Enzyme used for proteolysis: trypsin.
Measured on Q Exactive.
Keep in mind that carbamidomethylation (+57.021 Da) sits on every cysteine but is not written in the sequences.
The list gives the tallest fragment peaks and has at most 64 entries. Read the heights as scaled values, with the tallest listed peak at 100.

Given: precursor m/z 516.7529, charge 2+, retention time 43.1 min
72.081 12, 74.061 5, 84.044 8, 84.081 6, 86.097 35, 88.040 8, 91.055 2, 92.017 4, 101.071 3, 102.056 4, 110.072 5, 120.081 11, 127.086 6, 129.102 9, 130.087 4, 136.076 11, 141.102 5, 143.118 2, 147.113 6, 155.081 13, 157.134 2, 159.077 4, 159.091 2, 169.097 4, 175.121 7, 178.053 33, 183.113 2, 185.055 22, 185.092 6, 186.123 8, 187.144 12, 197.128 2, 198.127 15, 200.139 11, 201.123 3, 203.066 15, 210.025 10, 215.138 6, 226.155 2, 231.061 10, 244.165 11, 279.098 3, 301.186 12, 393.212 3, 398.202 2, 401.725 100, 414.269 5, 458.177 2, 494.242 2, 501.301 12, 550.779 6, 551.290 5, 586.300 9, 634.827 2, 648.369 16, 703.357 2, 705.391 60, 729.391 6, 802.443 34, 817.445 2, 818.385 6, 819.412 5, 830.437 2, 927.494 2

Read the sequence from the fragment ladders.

The neutral mass is 1031.491 Da for the 2+ precursor at m/z 516.7529.

Starting from water plus a proton (19.018), the y series reads from the C-terminus:
y1 147.113: +128.095 = K
y2 244.165: +97.052 = P
y3 301.186: +57.021 = G
y4 414.269: +113.083 = L/I
y5 501.301: +87.032 = S
y6 648.369: +147.068 = F
y7 705.391: +57.022 = G
y8 802.443: +97.052 = P
Between the last y ion and the whole peptide (MH+): 230.06 = perhaps D + D

What the steps support is [230.06 Da]PGFSLGPK; they leave the rest open. L is written for L/I.

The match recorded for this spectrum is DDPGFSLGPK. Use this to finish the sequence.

DD accounts for the 230.06 gap (calc. 230.054).
The whole peptide comes to 1031.492 Da, against 1031.491 measured.

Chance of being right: 0.99
Marked peaks: 84.081 (immonium K-NH3) | 86.097 (immonium L/I) | 88.040 (a(1)+) | 120.081 (immonium F) | 127.086 (PG-CO internal) | 129.102 (y(1)-H2O+) | 130.087 (y(1)-NH3+) | 147.113 (y(1)+) | 155.081 (PG internal) | 183.113 (SL-H2O internal) | 201.123 (SL internal) | 203.066 (a(2)+) | 226.155 (y(2)-H2O+) | 231.061 (b(2)+) | 244.165 (y(2)+) | 301.186 (y(3)+) | 393.212 (y(8)-NH3++) | 401.725 (y(8)++) | 414.269 (y(4)+) | 501.301 (y(5)+) | 648.369 (y(6)+) | 705.391 (y(7)+) | 802.443 (y(8)+)